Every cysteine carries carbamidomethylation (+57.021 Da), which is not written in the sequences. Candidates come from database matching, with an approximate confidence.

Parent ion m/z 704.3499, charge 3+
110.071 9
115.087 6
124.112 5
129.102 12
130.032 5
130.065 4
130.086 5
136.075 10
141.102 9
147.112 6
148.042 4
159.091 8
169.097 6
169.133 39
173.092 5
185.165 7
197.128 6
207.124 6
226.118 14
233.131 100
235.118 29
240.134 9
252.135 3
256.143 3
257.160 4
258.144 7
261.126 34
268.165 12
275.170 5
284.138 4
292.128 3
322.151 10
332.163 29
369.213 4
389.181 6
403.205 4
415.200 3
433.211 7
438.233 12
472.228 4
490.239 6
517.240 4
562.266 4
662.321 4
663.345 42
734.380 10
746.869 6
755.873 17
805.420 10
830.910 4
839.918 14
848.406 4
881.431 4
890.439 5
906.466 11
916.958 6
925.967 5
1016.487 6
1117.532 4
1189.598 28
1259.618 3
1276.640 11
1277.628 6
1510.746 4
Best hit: M(ox)IATPAPHSPWTAAPQYQK
P(correct): 99%
Mods: oxidation on M1
Elemental formula: C96H143N25O27S
Error: -1.3 ppm
Explained intensity: 84%
Backbone bonds with an ion: 13 of 18
From protein: N-acetylglucosamine-6-sulfatase (GNS, P15586)
Taxon: Homo sapiens
Neutral mass: 2110.028 Da
Fragment annotation:
immonium H	110.07
y1-18	129.10
y1-17	130.09
immonium Y	136.08
internal PA-28	141.10
y1	147.11
immonium W	159.09
internal PA	169.10
internal AT	173.09
b2-64	197.13
internal PH-28	207.12
internal PQ	226.12
a2	233.13
internal PH	235.12
internal AAP	240.13
internal PW-28	256.14
y2-18	257.16
y2-17	258.14
b2	261.13
b3-64	268.17
y2	275.17
internal PW	284.14
internal QY	292.13
internal PHS	322.15
b3	332.16
b4-64	369.21
internal PQY	389.18
internal PAPH	403.21
b4-18	415.20
b4	433.21
y3	438.23
internal PAPHS	490.24
internal PQYQ	517.24
y5	663.35
y6	734.38
y13-18^2	746.87
y13^2	755.87
y7	805.42
y15-18^2	830.91
y15^2	839.92
y16-18^2	881.43
y16^2	890.44
y8	906.47
y17-18^2	916.96
y17^2	925.97
y10	1189.60
y11	1276.64
y13	1510.75

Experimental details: The sample under study is from Homo sapiens. The sample: material: urine; clinical group: healthy; extract: protein fraction (ultrafiltration retentate, digested); fraction: fraction 6; method: LC-MS/MS, Q Exactive. The technique used to fragment the peptides was HCD.